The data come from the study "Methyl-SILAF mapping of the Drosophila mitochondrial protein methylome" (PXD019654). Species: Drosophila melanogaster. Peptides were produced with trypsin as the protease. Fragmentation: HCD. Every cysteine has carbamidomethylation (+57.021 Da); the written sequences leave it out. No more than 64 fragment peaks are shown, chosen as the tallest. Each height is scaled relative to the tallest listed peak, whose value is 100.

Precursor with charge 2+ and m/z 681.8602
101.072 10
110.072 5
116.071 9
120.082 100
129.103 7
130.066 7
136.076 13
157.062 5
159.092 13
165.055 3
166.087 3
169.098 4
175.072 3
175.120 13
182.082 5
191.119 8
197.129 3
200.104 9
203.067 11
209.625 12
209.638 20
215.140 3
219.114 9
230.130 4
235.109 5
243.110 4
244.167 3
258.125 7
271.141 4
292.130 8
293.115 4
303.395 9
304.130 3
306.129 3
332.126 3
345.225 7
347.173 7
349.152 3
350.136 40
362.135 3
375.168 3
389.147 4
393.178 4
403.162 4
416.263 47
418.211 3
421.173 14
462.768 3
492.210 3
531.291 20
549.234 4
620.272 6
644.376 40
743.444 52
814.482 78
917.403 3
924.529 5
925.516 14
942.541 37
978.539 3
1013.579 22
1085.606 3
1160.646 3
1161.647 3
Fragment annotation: Q immonium at 101.072; F immonium at 120.082; a_2 at 175.072; y_1 at 175.120; int FA-CO at 191.119; int AQ at 200.104; b_2 at 203.067; int FA at 219.114; int AQA at 271.141; b_3-H2O at 332.126; y_3 at 345.225; int FAQ at 347.173; b_3 at 350.136; a_4 at 393.178; b_4-H2O at 403.162; y_4 at 416.263; int FAQA at 418.211; b_4 at 421.173; y_9-H2O^2 at 462.768; y_5 at 531.291; b_5 at 549.234; b_6 at 620.272; y_6 at 644.376; y_7 at 743.444; y_8 at 814.482; y_9-H2O at 924.529; y_9-NH3 at 925.516; y_9 at 942.541; y_10 at 1013.579; y_11 at 1160.646; y_11 isotope at 1161.647
Proposed sequence: SDFAQAVIDAGLR
Est. probability: 99%
Other possibilities: none found
Modified residues: none
Chemical formula: C59H95N17O20
Cleavages seen: 10 of 12
Protein: Pyruvate carboxylase (Pcb, Q0E9E2)
Taxon: Drosophila melanogaster
Order not shown by the fragments: S1-D2, G11-L12